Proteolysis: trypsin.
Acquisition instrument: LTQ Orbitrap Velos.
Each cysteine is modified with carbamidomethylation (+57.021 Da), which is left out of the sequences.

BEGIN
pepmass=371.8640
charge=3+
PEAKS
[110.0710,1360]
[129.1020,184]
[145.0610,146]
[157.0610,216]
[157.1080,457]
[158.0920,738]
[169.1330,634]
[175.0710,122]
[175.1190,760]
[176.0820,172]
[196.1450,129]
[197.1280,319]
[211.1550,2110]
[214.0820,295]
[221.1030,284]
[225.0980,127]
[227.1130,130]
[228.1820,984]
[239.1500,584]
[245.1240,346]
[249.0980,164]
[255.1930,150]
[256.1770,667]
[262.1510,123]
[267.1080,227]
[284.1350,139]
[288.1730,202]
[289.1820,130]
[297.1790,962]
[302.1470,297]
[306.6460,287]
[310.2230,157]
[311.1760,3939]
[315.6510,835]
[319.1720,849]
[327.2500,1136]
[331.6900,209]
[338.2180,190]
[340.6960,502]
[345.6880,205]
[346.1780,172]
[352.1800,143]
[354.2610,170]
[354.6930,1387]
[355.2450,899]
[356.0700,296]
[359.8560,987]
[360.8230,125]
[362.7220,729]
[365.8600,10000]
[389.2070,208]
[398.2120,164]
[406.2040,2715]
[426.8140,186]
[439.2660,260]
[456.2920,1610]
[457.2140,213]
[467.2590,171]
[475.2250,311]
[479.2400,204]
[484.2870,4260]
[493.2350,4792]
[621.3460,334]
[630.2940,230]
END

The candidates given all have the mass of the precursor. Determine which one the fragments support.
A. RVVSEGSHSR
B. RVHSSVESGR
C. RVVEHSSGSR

The answer is C, RVVEHSSGSR. How many b and y ions does each candidate match? 5 for A, 5 for B and 15 for C.

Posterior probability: 99%
Peak labels: imm. H (110.0710), internal-SG (145.0610), internal-SS-H2O (157.0610), y1-H2O (157.1080), y1-NH3 (158.0920), internal-SS (175.0710), y1 (175.1190), internal-HS (225.0980), a2 (228.1820), b2-NH3 (239.1500), y2-NH3 (245.1240), internal-EH-H2O (249.0980), b2 (256.1770), y2 (262.1510), internal-EH (267.1080), y3-NH3 (302.1470), y6-H2O++ (306.6460), b5++ (311.1760), y6++ (315.6510), y3 (319.1720), a3 (327.2500), b3-NH3 (338.2180), b6-H2O++ (345.6880), b6-NH3++ (346.1780), b6++ (354.6930), b3 (355.2450), parent-H2O+++ (365.8600), b7-H2O++ (389.2070), b7++ (398.2120), y4 (406.2040), a4 (456.2920), b4-NH3 (467.2590), y5-H2O (475.2250), y9++ (479.2400), b4 (484.2870), y5 (493.2350), b5 (621.3460), y6 (630.2940)